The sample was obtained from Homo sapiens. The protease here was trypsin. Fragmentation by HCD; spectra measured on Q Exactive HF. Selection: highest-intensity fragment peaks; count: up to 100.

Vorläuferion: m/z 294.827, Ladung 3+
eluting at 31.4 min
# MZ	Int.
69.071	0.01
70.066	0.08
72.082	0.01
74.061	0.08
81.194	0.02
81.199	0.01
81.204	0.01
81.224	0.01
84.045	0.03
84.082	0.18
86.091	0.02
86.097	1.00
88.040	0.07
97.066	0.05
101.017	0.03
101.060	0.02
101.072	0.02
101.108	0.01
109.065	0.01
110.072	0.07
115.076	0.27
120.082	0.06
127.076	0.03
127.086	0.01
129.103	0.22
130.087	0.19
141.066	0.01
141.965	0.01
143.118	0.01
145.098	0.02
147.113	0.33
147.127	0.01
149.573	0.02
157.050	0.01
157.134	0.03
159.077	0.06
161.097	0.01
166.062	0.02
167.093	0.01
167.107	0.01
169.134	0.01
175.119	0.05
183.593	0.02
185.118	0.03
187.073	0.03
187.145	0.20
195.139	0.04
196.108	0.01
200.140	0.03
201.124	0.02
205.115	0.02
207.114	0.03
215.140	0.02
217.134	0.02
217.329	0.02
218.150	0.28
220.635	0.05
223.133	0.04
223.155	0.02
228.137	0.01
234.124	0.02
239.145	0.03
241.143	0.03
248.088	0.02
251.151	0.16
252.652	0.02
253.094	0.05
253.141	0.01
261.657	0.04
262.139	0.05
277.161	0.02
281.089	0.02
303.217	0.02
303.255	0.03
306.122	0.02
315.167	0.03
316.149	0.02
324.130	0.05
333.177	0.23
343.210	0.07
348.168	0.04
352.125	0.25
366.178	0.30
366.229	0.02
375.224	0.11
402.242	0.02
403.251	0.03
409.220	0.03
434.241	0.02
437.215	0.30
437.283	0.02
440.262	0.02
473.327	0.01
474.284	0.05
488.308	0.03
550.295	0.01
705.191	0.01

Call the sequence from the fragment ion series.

The neutral mass calculated from the precursor m/z 294.827 and charge 3+ is 881.459 Da.

The y series goes from the C-terminus, and its starting value is water plus a proton (19.018):
y1 147.113: +128.095 = K
y2 218.150: +71.037 = A
y3 333.177: +115.027 = D
Mass difference, last y ion to MH+: 549.29 = a gap, not read here

b ions: N-terminus first, starting mass one proton (1.007):
b2 251.151: +250.144 = a gap, perhaps H + L/I
b3 366.178: +115.027 = D
b4 437.215: +71.037 = A
b5 550.295: +113.080 = L/I
MH+ minus water minus the last b ion: 314.16 = a gap, perhaps K + W

Reading, N- to C-terminus: [250.144 Da]DALDAK (unresolved stretches are given as masses). Any L could be I.

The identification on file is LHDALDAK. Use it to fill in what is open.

The gap of 250.144 is LH, calculated 250.143.
Its calculated mass is 881.461 Da, and the precursor gives 881.459.

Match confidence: 99%
Ion assignments: 86.10 (imm. L/I), 147.11 (y1), 366.18 (b3), 437.22 (b4), 218.15 (y2), 333.18 (y3), 129.10 (y1-H2O), 130.09 (y1-NH3), 84.08 (imm. K-NH3), 251.15 (b2), 74.06 (y1^2), 110.07 (imm. H), 88.04 (imm. D), 159.08 (int DA-CO), 324.13 (int HDA), 253.09 (int HD), 348.17 (b3-H2O), 409.22 (a4), 200.14 (y2-H2O), 315.17 (y3-H2O), 187.07 (int DA), 201.12 (y2-NH3), 183.59 (b3^2), 316.15 (y3-NH3), 223.16 (a2), 550.30 (b5), 101.11 (imm. K), 167.09 (y3^2)